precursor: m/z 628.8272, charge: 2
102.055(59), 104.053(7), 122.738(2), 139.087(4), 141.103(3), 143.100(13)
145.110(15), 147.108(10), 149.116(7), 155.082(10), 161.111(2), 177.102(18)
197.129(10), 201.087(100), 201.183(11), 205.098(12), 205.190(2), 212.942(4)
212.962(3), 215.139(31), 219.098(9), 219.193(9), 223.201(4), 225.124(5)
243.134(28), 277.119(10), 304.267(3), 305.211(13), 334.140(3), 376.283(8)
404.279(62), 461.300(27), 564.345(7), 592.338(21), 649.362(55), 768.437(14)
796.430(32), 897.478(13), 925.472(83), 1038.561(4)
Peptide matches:
1) [iTRAQ8plex]-VGMGFELEA | very high, 99%
Modified residues: an iTRAQ 8-plex tag on the N-terminus | Formula: C49[13C]7H89N12[15N]O17S | Error: -2.1 ppm | Share of listed intensity explained: 85% | Precursor neutral mass: 1255.640 Da | Stretches of unproven order: E8-A9
Fragment assignments: 102.055 is imm E; 104.053 is imm M; 177.102 is int. GF-CO; 201.087 is y2-H2O; 205.098 is int. GF; 215.139 is int. EL-CO; 219.098 is y2; 225.124 is int. EL-H2O; 243.134 is int. EL; 277.119 is int. FE; 305.211 is tag ion; 334.140 is int. GFE; 376.283 is a1; 404.279 is b1; 461.300 is b2; 564.345 is a3; 592.338 is b3; 649.362 is b4; 768.437 is a5; 796.430 is b5; 897.478 is a6; 925.472 is b6; 1038.561 is b7

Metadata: Sample origin: Acanthochromis polyacanthus. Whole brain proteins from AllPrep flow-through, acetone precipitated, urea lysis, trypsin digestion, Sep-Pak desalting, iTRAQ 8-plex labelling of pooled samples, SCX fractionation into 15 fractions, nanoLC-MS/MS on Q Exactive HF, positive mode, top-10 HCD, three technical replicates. The sample: material: whole brain; time: juvenile, 5 weeks old; extract: protein, tryptic peptides, SCX fractionated; mixed channels: control and elevated CO2 (short-term, long-term, inter-generational) for sensitive and tolerant parental phenotypes. Protease: trypsin. Tandem mass spectra were obtained on Q Exactive HF.